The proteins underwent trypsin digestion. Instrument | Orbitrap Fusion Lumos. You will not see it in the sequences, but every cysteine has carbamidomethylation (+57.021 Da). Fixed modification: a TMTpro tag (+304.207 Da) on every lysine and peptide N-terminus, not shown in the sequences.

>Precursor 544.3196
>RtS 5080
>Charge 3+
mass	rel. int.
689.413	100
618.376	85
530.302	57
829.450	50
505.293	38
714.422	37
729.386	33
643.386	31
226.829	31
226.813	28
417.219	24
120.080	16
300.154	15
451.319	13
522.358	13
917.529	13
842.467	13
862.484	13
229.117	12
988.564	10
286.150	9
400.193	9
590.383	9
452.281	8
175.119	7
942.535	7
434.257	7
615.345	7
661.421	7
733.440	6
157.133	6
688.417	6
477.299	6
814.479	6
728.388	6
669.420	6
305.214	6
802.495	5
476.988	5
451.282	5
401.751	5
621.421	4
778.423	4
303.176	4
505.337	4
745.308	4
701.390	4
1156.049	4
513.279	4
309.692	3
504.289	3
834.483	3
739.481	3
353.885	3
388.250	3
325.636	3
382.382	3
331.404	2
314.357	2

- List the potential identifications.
  T[Formyl]ALAIDAIINQR (good, 90%)

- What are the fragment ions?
  y1 175.119
int ID 229.117
y2-NH3 286.150
int AID 300.154
y2 303.176
tag ion 305.214
y3-NH3 400.193
y3 417.219
b1 434.257
a2 477.299
b2 505.293
y4-NH3 513.279
y4 530.302
a3 590.383
b3 618.376
y5 643.386
a4 661.421
b4 689.413
y6 714.422
b5 802.495
y7 829.450
b6 917.529
y8 942.535
b7 988.564